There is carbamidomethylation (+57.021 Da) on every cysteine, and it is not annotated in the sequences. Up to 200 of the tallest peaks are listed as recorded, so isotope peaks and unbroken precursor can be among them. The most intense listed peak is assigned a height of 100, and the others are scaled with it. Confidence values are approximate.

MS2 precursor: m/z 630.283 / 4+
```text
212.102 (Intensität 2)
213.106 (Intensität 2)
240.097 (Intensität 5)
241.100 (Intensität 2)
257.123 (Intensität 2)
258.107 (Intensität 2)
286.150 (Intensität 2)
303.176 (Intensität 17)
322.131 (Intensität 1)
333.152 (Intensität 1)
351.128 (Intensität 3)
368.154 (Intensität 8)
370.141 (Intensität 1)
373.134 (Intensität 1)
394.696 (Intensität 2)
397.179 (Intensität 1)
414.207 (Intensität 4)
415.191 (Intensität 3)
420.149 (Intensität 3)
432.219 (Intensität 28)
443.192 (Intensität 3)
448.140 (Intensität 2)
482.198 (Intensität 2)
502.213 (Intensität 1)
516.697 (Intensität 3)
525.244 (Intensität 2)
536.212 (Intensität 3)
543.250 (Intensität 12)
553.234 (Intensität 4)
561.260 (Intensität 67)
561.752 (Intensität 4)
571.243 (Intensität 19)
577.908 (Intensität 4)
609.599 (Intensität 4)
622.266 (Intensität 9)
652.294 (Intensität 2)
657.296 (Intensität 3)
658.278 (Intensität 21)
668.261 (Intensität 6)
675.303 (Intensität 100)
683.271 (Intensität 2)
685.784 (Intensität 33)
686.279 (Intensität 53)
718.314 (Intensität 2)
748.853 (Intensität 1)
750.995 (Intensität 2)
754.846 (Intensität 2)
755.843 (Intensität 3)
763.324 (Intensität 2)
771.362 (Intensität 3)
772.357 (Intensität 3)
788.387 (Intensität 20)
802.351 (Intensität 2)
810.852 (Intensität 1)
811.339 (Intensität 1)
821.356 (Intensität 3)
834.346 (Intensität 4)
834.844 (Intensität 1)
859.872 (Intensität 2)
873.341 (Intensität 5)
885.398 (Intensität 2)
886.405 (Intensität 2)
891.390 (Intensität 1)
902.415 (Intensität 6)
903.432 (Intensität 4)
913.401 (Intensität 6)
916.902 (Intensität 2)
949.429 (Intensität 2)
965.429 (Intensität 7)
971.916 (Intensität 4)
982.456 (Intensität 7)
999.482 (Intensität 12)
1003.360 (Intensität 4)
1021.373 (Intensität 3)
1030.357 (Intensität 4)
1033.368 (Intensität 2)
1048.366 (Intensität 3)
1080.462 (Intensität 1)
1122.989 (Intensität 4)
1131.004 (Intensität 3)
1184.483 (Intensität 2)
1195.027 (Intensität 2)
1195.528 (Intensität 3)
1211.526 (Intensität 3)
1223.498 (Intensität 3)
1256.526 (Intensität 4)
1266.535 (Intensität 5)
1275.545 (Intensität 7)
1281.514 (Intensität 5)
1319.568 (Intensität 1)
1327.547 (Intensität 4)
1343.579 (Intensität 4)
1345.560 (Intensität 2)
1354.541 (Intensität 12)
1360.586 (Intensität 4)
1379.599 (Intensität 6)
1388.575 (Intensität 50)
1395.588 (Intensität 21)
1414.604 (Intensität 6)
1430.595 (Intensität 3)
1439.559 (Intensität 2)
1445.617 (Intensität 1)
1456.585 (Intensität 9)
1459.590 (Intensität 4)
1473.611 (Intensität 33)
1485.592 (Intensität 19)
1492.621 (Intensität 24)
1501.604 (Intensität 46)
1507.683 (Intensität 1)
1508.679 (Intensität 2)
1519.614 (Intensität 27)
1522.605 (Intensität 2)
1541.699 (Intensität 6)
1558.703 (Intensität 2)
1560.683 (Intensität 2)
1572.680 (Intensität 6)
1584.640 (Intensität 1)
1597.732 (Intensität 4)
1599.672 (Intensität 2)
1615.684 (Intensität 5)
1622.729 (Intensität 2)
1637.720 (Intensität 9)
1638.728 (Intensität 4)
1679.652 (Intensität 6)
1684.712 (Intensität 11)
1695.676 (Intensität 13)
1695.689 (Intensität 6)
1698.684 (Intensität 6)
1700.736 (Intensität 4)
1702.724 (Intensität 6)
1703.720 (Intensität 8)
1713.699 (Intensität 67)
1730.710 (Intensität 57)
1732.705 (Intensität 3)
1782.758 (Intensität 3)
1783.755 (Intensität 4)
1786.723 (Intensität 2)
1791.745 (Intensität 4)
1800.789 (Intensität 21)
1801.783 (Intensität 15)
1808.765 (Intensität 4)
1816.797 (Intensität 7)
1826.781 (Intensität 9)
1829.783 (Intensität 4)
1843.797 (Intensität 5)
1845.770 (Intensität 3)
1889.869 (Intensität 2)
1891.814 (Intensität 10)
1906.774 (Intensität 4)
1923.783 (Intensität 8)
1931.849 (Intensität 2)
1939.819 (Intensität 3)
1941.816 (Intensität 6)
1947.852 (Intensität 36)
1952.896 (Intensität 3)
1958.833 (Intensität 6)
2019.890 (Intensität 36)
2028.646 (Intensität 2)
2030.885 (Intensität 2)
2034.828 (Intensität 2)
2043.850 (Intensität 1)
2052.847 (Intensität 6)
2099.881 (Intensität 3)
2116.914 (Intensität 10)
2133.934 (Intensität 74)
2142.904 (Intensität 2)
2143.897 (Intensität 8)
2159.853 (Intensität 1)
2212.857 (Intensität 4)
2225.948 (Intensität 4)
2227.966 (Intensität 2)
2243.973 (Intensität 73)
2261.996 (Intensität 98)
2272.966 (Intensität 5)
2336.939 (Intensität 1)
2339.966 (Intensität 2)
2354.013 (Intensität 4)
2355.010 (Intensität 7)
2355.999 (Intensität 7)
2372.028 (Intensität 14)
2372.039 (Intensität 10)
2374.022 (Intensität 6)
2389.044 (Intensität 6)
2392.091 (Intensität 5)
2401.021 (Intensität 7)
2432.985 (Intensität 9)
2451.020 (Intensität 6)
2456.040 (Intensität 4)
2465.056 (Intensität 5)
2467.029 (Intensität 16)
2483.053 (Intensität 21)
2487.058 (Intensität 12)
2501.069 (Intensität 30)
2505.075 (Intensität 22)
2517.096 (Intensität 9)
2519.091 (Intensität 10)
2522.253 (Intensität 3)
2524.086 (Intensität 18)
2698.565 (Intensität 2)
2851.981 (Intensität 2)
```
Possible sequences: {"EQQNAFYEILNMPNLNEEQR plus a potassium ion in place of a proton (+37.956 Da), site not determined": "90%"}
Protein match: Immunoglobulin G-binding protein A (spa, P38507) | Location: 161-180 | Precursor neutral mass: 2517.103 Da
Labelled peaks: [(675.303, "y5+"), (2243.973, "y18-NH3+"), (561.260, "y4+"), (1713.699, "b14-NH3+"), (1730.710, "b14+"), (1388.575, "b11+"), (1501.604, "b12-H2O+"), (1947.852, "y15+"), (432.219, "y3+"), (1519.614, "b12+"), (658.278, "y5-NH3+"), (1800.789, "y14+"), (788.387, "y6+"), (571.243, "b5+"), (303.176, "y2+"), (1801.783, "y14+ M+1"), (999.482, "y8+"), (543.250, "y4-H2O+"), (2372.039, "y19-NH3+"), (1637.720, "y13+"), (1826.781, "b15-NH3+"), (1703.720, "a14+ M+1"), (368.154, "b3-H2O+"), (982.456, "y8-NH3+"), (965.429, "y15-H2O++"), (2389.044, "y19+"), (1702.724, "a14+"), (902.415, "y7+"), (1843.797, "b15+"), (240.097, "b2-H2O+"), (553.234, "b5-H2O+"), (1638.728, "y13+ M+1"), (1030.357, "b8-H2O+"), (1783.755, "y14-H2O+ M+1"), (1256.526, "b10-H2O+"), (1360.586, "a11+"), (414.207, "y3-H2O+"), (1195.528, "y19++ M+1"), (415.191, "y3-NH3+"), (1782.758, "y14-H2O+"), (771.362, "y6-NH3+"), (1939.819, "b16-H2O+"), (657.296, "y5-H2O+"), (1048.366, "b8+"), (1131.004, "y18++"), (286.150, "y2-NH3+"), (258.107, "b2+"), (1195.027, "y19++"), (482.198, "b4-H2O+"), (212.102, "int PN"), (394.696, "y6++"), (257.123, "int QQ"), (241.100, "b2-H2O+ M+1"), (885.398, "y7-NH3+"), (718.314, "b6+"), (810.852, "y13-NH3++"), (333.152, "int NAF"), (373.134, "int NEE")]

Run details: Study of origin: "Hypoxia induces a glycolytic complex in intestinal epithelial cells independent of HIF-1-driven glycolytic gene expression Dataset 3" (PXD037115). This one is from Homo sapiens. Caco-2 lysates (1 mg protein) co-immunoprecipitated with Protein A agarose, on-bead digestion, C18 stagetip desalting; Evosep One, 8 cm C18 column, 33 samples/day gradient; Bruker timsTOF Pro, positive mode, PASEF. Sample conditions: strain: Caco-2; material: cells. Cleavage enzyme: trypsin. Note that fragments of known charge are reported as if singly charged.